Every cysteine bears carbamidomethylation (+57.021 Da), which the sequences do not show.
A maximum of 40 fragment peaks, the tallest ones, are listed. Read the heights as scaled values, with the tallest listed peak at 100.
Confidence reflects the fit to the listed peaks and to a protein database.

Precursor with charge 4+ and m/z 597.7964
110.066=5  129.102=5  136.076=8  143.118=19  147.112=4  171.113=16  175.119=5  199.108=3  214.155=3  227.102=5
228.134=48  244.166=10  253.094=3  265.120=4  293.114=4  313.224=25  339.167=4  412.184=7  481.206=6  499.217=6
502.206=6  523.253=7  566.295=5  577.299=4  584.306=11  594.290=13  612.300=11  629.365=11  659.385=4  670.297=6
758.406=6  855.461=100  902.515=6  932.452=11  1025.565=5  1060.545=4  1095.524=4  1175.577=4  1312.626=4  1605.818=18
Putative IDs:
- HSNYPALPPVHDKPEETGPFR (confidence 90%)
Precursor error: -3.9 ppm
Matched intensity: 16%
Bond coverage: 8 of 20
Precursor neutral mass: 2387.156 Da
Stretches of unproven order: H1-Y4, P5-A6, P8-V10, P14-F20
Interpreted peaks:
110.066=5[unassigned]  129.102=5[unassigned]  136.076=8[Y immonium]  143.118=19[unassigned]  147.112=4[unassigned]  171.113=16[unassigned]  175.119=5[y1]  199.108=3[unassigned]  214.155=3[unassigned]  227.102=5[unassigned]
228.134=48[unassigned]  244.166=10[unassigned]  253.094=3[unassigned]  265.120=4[unassigned]  293.114=4[unassigned]  313.224=25[unassigned]  339.167=4[unassigned]  412.184=7[unassigned]  481.206=6[unassigned]  499.217=6[unassigned]
502.206=6[b4]  523.253=7[unassigned]  566.295=5[unassigned]  577.299=4[unassigned]  584.306=11[unassigned]  594.290=13[unassigned]  612.300=11[unassigned]  629.365=11[unassigned]  659.385=4[unassigned]  670.297=6[b6]
758.406=6[unassigned]  855.461=100[unassigned]  902.515=6[unassigned]  932.452=11[y8]  1025.565=5[unassigned]  1060.545=4[y9]  1095.524=4[unassigned]  1175.577=4[y10]  1312.626=4[y11]  1605.818=18[y14]
Another precursor seems to contribute: VAGIPEGGASLPK, charge 2, m/z 598.34; its peaks: 147.112 y1, 171.113 b2, 228.134 b3, 244.166 y2, 629.365 y7, 758.406 y8, 855.461 y9, 1025.565 y11

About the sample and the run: The enzyme used for digestion was trypsin. Acquired on Orbitrap Fusion Lumos.